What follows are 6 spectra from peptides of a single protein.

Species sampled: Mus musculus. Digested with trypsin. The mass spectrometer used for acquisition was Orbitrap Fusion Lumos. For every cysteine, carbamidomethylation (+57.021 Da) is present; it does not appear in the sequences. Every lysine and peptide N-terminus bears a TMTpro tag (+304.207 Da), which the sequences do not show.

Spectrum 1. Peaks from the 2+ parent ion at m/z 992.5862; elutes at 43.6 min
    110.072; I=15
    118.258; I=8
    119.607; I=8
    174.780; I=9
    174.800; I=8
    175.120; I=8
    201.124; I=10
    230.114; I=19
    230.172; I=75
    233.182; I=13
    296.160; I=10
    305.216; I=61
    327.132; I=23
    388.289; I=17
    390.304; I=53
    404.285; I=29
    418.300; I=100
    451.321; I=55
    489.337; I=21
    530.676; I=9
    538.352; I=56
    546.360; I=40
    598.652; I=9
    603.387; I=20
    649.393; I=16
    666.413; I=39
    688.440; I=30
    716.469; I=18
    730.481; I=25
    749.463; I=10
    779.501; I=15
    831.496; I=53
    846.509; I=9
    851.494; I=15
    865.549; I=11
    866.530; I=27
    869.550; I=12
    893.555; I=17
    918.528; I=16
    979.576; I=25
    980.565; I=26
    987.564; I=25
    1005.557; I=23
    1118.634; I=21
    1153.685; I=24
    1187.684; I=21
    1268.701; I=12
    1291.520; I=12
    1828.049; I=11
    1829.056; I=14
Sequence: IQGLDSSLSLQSK (0.99)
Annotated peaks:
- 451.32: y_1+ +K
- 538.35: y_2+ +S
- 666.41: y_3+ +Q
- 779.50: y_4+ +L
- 866.53: y_5+ +S
- 1153.69: y_8+ +SSL
- 1268.70: y_9+ +D
- 418.30: b_1+ +I
- 546.36: b_2+ +Q
- 603.39: b_3+ +G
- 716.47: b_4+ +L
- 831.50: b_5+ +D
- 918.53: b_6+ +S
- 1005.56: b_7+ +S
- 1118.63: b_8+ +L
- 649.39: y_3-NH3+
- 390.30: a_1+
- 201.12: SL internal
- 305.22: tag ion

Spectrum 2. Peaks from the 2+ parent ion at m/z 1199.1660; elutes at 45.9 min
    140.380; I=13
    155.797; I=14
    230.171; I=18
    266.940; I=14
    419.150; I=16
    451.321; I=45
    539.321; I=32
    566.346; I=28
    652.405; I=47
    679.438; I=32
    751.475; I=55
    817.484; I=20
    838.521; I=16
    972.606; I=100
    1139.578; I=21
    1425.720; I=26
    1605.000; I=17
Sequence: FSLVSGEDTANPPVIDK (0.99)
Annotated peaks:
- 451.32: y_1+ +K
- 566.35: y_2+ +D
- 679.44: y_3+ +I
- 972.61: y_6+ +PPV
- 539.32: b_2+ +FS
- 652.41: b_3+ +L
- 751.48: b_4+ +V
- 1139.58: b_8+
- 1425.72: b_11+ +TAN

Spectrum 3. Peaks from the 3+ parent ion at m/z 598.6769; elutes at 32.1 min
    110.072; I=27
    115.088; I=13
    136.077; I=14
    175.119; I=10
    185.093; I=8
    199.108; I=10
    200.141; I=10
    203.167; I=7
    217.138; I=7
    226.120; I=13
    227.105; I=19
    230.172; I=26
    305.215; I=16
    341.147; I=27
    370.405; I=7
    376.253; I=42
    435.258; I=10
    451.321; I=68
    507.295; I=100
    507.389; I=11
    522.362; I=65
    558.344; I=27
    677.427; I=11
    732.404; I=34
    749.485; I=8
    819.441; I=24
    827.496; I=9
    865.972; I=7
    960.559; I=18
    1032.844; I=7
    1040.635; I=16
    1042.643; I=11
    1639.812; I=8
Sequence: AMPQSPENIAK (0.99)
Annotated peaks:
- 451.32: y_1+ +K
- 522.36: y_2+ +A
- 749.49: y_4+ +NI
- 376.25: b_1+ +A
- 507.30: b_2+ +M
- 732.40: b_4+ +PQ
- 819.44: b_5+ +S
- 185.09: SP internal
- 199.11: PE-CO internal
- 226.12: PQ internal
- 227.11: PE internal
- 341.15: PEN internal
- 305.22: tag ion

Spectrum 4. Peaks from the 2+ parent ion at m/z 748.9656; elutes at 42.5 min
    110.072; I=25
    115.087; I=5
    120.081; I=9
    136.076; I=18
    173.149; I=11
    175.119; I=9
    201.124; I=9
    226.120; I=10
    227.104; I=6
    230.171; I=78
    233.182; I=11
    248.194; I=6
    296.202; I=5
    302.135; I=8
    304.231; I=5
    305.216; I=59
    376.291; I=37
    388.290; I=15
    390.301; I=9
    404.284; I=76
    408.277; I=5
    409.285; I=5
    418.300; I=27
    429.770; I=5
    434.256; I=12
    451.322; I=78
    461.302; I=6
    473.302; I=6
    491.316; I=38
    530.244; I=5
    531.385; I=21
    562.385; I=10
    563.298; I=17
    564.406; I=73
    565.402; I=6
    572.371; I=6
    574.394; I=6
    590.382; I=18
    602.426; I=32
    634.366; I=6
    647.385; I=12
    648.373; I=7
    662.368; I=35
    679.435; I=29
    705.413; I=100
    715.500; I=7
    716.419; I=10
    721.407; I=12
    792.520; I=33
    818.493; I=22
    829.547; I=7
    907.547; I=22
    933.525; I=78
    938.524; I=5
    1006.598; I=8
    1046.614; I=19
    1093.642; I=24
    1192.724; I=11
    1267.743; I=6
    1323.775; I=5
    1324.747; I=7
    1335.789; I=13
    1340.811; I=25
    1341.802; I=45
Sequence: VSVDIDLK (0.99)
Annotated peaks:
- 451.32: y_1+ +K
- 564.41: y_2+ +L
- 679.44: y_3+ +D
- 792.52: y_4+ +I
- 907.55: y_5+ +D
- 1093.64: y_7+ +SV
- 404.28: b_1+ +V
- 491.32: b_2+ +S
- 590.38: b_3+ +V
- 705.41: b_4+ +D
- 818.49: b_5+ +I
- 933.53: b_6+ +D
- 1046.61: b_7+ +L
- 473.30: b_2-H2O+
- 572.37: b_3-H2O+
- 376.29: a_1+
- 562.39: a_3+
- 302.14: SVD internal
- 305.22: tag ion

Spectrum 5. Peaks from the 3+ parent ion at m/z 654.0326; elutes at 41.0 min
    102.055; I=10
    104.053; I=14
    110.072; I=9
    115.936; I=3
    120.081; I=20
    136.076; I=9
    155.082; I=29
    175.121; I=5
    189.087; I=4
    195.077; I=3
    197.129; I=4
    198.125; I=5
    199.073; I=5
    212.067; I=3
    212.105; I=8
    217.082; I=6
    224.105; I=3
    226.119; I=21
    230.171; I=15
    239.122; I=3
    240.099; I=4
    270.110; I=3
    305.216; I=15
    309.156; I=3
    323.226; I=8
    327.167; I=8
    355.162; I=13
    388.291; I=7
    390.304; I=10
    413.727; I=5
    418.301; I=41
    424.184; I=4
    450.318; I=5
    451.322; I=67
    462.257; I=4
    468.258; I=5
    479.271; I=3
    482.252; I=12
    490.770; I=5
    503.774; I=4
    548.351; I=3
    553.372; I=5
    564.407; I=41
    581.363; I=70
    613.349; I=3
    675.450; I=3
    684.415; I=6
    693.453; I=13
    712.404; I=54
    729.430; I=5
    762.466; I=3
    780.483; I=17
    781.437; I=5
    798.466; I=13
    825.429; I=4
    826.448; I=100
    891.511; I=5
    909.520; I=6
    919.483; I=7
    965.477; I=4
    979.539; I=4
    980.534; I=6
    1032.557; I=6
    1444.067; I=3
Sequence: LYMNPGAESELK (0.99)
Annotated peaks:
- 451.32: y_1+ +K
- 564.41: y_2+ +L
- 693.45: y_3+ +E
- 780.48: y_4+ +S
- 909.52: y_5+ +E
- 418.30: b_1+ +L
- 581.36: b_2+ +Y
- 712.40: b_3+ +M
- 826.45: b_4+ +N
- 980.53: b_6+ +PG
- 762.47: y_4-H2O+
- 891.51: y_5-H2O+
- 390.30: a_1+
- 553.37: a_2+
- 684.42: a_3+
- 155.08: PG internal
- 189.09: ES-CO internal
- 199.07: ES-H2O internal
- 212.11: NP internal
- 217.08: ES internal
- 226.12: PGA internal
- 355.16: PGAE internal
- 102.06: E immonium
- 104.05: M immonium
- 136.08: Y immonium
- 305.22: tag ion

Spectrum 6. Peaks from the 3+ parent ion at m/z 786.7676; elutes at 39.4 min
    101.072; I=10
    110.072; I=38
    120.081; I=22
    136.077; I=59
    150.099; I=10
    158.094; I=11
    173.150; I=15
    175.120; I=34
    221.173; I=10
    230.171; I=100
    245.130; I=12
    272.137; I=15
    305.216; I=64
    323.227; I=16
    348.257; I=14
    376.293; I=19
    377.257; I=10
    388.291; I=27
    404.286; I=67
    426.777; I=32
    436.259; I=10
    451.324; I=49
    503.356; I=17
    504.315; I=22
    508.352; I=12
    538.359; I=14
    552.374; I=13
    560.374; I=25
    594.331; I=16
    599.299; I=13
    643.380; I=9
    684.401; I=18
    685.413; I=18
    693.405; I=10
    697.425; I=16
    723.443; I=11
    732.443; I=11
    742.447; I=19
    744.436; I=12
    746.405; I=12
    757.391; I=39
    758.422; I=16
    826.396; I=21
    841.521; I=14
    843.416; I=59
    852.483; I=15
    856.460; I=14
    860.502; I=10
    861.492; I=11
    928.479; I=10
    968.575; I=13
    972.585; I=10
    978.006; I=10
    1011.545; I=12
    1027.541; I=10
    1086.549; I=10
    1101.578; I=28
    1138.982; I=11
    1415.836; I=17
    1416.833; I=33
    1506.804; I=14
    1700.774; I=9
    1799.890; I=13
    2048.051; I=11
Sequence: VVGYEGSSKPFFYNR (0.99)
Annotated peaks:
- 175.12: y_1+ +R
- 599.30: y_4+ +FYN
- 843.42: y_6+ +PF
- 1506.80: y_10+
- 928.48: y_13++ +GYE
- 978.01: y_14++ +V
- 404.29: b_1+ +V
- 503.36: b_2+ +V
- 560.37: b_3+ +G
- 723.44: b_4+ +Y
- 852.48: b_5+ +E
- 158.09: y_1-NH3+
- 272.14: y_2-NH3+
- 826.40: y_6-NH3+
- 376.29: a_1+
- 120.08: F immonium
- 136.08: Y immonium
- 305.22: tag ion

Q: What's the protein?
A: Intermembrane lipid transfer protein VPS13C (Vps13c, Q8BX70).